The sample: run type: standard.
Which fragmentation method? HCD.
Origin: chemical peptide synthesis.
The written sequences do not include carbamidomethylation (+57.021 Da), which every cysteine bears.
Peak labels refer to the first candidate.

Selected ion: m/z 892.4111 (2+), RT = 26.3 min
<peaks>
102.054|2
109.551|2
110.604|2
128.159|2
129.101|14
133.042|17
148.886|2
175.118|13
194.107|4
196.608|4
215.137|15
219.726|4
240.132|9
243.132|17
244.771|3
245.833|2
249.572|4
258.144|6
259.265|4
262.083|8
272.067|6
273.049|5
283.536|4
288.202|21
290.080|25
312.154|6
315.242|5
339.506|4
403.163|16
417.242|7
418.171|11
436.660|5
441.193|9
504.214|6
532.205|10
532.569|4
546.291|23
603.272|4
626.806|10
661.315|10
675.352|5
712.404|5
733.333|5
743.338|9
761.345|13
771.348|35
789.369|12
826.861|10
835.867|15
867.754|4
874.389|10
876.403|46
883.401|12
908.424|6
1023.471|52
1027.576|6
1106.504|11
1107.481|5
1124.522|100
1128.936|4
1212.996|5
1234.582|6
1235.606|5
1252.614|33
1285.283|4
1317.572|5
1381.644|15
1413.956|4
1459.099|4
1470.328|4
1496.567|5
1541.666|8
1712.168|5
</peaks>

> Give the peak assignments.
175.118 is y1, 288.202 is y2, 417.242 is y3, 546.291 is y4, 661.315 is y5, 789.369 is y6, 876.403 is y7, 1023.471 is y8, 1124.522 is y9, 1252.614 is y10, 626.806 is y10^2+, 1381.644 is y11, 1541.666 is y12, 771.348 is y12^2+, 835.867 is y13^2+, 243.132 is b2, 403.163 is b3, 532.205 is b4, 761.345 is b6, 908.424 is b7, 1107.481 is y9-NH3, 1234.582 is y10-H2O, 1235.606 is y10-NH3, 826.861 is y13-H2O^2+, 743.338 is b6-H2O, 215.137 is a2, 504.214 is a4, 883.401 is precursor-H2O^2+, 240.132 is int EK-H2O, 258.144 is int EK, 262.083 is int EC-CO, 272.067 is int EC-H2O, 290.080 is int EC, 418.171 is int CEK, 102.054 is E immonium, 133.042 is C(cam) immonium

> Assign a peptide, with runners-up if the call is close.
LECEKTFSQDEELR (prob. 99%)

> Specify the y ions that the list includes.
y1, y2, y3, y4, y5, y6, y7, y8, y9, y10, y11, y12 and y13.

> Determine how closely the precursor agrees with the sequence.
The mass error is -1.0 ppm, as the calculated m/z is 892.4120.

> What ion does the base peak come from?
Ion y9 is the peak at m/z 1124.522: the last 9 residues (TFSQDEELR), charge 1+.